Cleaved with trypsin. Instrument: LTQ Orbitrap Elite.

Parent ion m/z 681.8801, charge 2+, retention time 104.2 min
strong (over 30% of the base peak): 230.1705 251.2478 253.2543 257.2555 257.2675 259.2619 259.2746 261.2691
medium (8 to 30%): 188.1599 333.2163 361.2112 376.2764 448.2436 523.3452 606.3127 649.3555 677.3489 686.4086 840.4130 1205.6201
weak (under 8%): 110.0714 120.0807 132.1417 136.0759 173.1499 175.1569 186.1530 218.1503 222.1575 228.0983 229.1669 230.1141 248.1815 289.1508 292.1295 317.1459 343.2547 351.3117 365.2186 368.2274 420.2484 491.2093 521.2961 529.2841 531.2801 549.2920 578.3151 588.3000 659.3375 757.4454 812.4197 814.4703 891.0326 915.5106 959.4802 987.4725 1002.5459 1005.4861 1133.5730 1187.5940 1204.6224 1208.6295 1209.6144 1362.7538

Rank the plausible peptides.
(tmt)-MSTGAYFK(tmt)
Confidence: confident, 99%

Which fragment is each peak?
376.2764 [y1], 523.3452 [y2], 686.4086 [y3], 757.4454 [y4], 814.4703 [y5], 915.5106 [y6], 1002.5459 [y7], 361.2112 [b1], 448.2436 [b2], 549.2920 [b3], 606.3127 [b4], 677.3489 [b5], 840.4130 [b6], 531.2801 [b3-18], 588.3000 [b4-18], 659.3375 [b5-18], 333.2163 [a1], 420.2484 [a2], 521.2961 [a3], 578.3151 [a4], 649.3555 [a5], 812.4197 [a6], 1362.7538 [prec], 120.0807 [imm(F)], 136.0759 [imm(Y)], 230.1705 [cleaved tag]